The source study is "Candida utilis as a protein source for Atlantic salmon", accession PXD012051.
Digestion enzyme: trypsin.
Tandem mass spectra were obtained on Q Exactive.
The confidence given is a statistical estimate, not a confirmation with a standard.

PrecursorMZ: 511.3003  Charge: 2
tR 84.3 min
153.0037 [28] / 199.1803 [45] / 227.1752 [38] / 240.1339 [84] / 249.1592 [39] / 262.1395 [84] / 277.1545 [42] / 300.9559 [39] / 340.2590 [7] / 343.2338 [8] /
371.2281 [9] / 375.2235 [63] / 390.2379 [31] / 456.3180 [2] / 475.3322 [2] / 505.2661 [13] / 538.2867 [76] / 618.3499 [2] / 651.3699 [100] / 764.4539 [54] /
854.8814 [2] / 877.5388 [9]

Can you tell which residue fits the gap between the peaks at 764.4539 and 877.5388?
The gap comes to 113.0849. The residue that fits is leucine or isoleucine (L/I), residue mass 113.0841.

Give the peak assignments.
199.1803 = int. LI-28, 227.1752 = int. LI, 240.1339 = b3-18, 249.1592 = int. LY-28, 262.1395 = y2, 277.1545 = int. LY, 340.2590 = int. LIL, 343.2338 = a4, 371.2281 = b4, 375.2235 = y3, 390.2379 = int. ILY, 505.2661 = int. LYLD, 538.2867 = y4, 651.3699 = y5, 764.4539 = y6, 877.5388 = y7

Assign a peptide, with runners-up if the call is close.
GSLILYLDK, 0.99

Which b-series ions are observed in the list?
b4.

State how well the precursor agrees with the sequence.
Theoretical m/z = 511.3001, thus error = +0.5 ppm.

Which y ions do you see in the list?
y2, y3, y4, y5, y6 and y7.